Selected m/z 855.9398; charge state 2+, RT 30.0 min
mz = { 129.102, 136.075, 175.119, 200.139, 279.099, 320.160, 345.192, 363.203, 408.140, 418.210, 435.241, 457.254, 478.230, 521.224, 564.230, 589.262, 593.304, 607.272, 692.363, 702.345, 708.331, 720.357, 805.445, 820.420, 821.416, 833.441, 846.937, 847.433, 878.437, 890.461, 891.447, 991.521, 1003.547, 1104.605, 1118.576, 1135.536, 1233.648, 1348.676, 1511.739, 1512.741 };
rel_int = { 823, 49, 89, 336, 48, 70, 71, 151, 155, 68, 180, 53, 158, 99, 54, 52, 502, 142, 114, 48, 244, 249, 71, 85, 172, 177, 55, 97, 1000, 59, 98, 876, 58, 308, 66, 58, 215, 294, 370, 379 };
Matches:
  AKYDEILGLDGTPYR: high
Precursor error: +1.5 ppm
Share of listed intensity explained: 84%
Backbone bonds with an ion: 11 of 14
Protein match: Nitroreductase (Amuc_2137, B2UPR8)
Residues: 167-181
Organism: Akkermansia muciniphila
Precursor neutral mass: 1709.865 Da
Matched peaks:
immonium Y 136.075
y(1) 175.119
b(2) 200.139
int. YD 279.099
b(3)-H2O 345.192
b(3) 363.203
int. YDE 408.140
y(3)-NH3 418.210
b(4) 478.230
int. YDEI 521.224
b(5)-H2O 589.262
y(5) 593.304
b(5) 607.272
a(6) 692.363
b(6)-H2O 702.345
y(6) 708.331
b(6) 720.357
a(7) 805.445
y(14)(2+) 820.420
y(7) 821.416
b(7) 833.441
parent-H2O(2+) 846.937
parent-NH3(2+) 847.433
y(8) 878.437
b(8) 890.461
y(9) 991.521
b(9) 1003.547
y(10) 1104.605
b(10) 1118.576
y(11) 1233.648
y(12) 1348.676
y(13) 1511.739
y(13)+i 1512.741

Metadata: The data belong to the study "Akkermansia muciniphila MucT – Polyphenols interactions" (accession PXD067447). The specimen is from Akkermansia muciniphila ATCC BAA-835. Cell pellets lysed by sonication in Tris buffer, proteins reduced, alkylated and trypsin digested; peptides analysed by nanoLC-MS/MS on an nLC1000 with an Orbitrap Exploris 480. Sample details: strain: MucT (ATCC BAA-835); material: cells; medium: basal medium; treatment: vehicle control; time: 12 h. The protease used was trypsin. Fragmentation was carried out by HCD, with Orbitrap Exploris 480 as the instrument.